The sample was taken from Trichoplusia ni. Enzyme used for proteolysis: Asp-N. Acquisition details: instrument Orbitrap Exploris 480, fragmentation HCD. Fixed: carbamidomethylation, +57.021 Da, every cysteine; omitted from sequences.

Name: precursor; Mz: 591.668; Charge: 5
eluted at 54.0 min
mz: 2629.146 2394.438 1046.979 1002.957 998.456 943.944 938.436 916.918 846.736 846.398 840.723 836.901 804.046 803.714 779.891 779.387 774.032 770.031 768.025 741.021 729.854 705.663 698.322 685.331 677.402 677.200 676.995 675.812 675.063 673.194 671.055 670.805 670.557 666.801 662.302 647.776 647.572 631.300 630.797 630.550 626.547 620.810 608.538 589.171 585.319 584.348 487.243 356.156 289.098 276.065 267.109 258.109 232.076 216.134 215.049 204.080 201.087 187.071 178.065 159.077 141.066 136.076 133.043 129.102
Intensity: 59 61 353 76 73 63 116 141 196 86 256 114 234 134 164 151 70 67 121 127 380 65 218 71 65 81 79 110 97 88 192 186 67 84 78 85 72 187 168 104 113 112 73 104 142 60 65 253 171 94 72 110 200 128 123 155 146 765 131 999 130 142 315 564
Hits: {"DAACQTSKPYCDVCEIRESTKVHEA": "99%"}
Matched intensity: 59%; Bond coverage: 14 of 24; Taxon: Trichoplusia ni; Measured neutral mass: 2953.304 Da; Residues whose order the peaks leave open: D1-A2, C14-E15, I16-V22, H23-A25
Ion assignments: 133.043 -> imm C(cam), 136.076 -> imm Y, 159.077 -> a2, 187.071 -> b2, 201.087 -> y2-H2O, 204.080 -> int. AC-CO, 216.134 -> int. SK, 232.076 -> int. AC, 258.109 -> b3, 267.109 -> int. HE, 276.065 -> int. CD, 289.098 -> int. CQ, 356.156 -> y3, 585.319 -> y10++, 698.322 -> y17+++, 729.854 -> y12++, 741.021 -> y18+++, 770.031 -> y19+++, 779.387 -> y13++, 779.891 -> y13++ iso1, 803.714 -> y20+++, 804.046 -> y20+++ iso1, 836.901 -> y14++, 846.398 -> y21+++, 846.736 -> y21+++ iso1, 916.918 -> y15++, 998.456 -> y16++, 1046.979 -> y17++